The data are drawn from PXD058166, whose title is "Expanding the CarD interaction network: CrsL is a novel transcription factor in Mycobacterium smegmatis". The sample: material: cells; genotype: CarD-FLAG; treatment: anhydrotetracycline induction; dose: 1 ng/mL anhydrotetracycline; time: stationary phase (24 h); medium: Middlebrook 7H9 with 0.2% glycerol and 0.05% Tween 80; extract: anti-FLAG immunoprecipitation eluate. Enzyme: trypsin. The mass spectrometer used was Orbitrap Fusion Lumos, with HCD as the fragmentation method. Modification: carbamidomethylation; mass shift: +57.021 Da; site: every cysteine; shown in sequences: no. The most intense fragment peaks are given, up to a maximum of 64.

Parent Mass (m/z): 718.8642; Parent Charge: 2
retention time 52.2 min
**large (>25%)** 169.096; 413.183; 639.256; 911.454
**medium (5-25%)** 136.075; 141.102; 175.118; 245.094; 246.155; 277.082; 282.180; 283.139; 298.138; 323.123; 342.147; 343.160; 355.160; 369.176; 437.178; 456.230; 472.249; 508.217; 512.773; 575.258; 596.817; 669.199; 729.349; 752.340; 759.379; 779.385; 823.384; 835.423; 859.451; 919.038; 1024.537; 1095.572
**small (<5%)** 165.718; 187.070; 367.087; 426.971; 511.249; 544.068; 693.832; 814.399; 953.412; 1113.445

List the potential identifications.
(+42.01)-AMPALPENVPEAR
Reliability: confident, 99%

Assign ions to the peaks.
y1: 175.118
y2: 246.155
y4: 472.249
y7: 814.399
y8: 911.454
y8++: 456.230
y9: 1024.537
y9++: 512.773
y10: 1095.572
y11++: 596.817
b2: 245.094
b3: 342.147
b4: 413.183
int(PA-CO): 141.102
int(PA): 169.096
int(PAL): 282.180
int(PEA): 298.138
int(ENV): 343.160
Likely also present: DAPEQGVYSSPAEAIMAM(+15.99)DR (3+, m/z 718.65): b2 187.070, y3 437.178, y4 508.217, y5 639.256, y6 752.340